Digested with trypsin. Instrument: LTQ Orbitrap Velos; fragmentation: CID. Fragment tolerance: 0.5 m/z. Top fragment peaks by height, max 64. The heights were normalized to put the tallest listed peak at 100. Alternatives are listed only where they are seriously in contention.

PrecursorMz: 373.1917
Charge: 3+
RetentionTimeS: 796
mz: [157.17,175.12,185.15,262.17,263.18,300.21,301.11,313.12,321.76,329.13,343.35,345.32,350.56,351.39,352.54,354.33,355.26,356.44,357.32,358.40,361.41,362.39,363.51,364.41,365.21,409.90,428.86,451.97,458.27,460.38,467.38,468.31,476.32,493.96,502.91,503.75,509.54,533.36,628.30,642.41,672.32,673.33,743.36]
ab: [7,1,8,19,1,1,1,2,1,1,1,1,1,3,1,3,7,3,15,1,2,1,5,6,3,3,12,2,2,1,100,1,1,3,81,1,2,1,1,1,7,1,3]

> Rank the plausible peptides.
LADREGVDSR
P(correct): 99%

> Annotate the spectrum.
262.17: y2, 409.90: y7²⁺, 467.38: y8²⁺, 502.91: y9²⁺, 185.15: b2, 428.86: b8²⁺

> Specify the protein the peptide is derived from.
Sulfite exporter TauE/SafE family protein (JK351_10190, A0A8T5C0W1), residues 45 to 54 (not unique: other genes encoding it, 1).

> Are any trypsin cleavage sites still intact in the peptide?
Yes, 1; the enzyme did not cut after R4.

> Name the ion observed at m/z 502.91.
The annotation at m/z 502.91 is y9²⁺, which stands for the last 9 residues (ADREGVDSR), charge 2+.

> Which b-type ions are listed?
b2 and b8.